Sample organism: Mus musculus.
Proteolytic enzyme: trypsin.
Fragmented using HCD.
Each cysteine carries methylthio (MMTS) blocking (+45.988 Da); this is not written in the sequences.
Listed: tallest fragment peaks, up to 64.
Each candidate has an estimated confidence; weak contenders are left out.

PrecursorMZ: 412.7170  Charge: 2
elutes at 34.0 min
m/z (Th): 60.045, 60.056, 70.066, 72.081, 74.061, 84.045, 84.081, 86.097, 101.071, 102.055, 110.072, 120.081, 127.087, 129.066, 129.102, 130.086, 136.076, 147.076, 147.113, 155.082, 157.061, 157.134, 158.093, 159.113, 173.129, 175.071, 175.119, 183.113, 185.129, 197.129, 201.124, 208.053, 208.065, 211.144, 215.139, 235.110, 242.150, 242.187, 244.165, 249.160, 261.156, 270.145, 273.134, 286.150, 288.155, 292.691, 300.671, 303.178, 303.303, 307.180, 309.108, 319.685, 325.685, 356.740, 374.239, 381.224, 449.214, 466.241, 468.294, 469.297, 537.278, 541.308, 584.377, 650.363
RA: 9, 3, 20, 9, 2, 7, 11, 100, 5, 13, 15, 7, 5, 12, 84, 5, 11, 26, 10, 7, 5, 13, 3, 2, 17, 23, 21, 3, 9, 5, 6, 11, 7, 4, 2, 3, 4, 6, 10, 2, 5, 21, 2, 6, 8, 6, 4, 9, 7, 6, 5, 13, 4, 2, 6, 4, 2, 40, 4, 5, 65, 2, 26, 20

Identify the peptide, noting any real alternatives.
SSLAYQR
Probability: 99%

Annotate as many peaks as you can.
175.119 -> y1 +R, 303.178 -> y2 +Q, 466.241 -> y3 +Y, 537.278 -> y4 +A, 650.363 -> y5 +L, 325.685 -> y5++, 175.071 -> b2 +SS, 288.155 -> b3 +L, 158.093 -> y1-NH3, 286.150 -> y2-NH3, 449.214 -> y3-NH3, 157.061 -> b2-H2O, 270.145 -> b3-H2O, 60.045 -> a1, 147.076 -> a2, 157.134 -> int. LA-CO, 173.129 -> int. SL-CO, 183.113 -> int. SL-H2O, 185.129 -> int. LA, 201.124 -> int. SL, 235.110 -> int. AY, 84.045 -> imm. Q-NH3, 86.097 -> imm. L/I, 101.071 -> imm. Q, 136.076 -> imm. Y

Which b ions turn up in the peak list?
b2 and b3.

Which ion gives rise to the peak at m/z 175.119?
The peak at m/z 175.119 is y1: the last residue (R), charge 1+.

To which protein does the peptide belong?
Pre-mRNA-splicing factor CWC22 homolog (Cwc22, Q8C5N3), residues 148 to 154; number of other genes with the same peptide: 3.

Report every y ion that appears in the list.
y1, y2, y3, y4 and y5.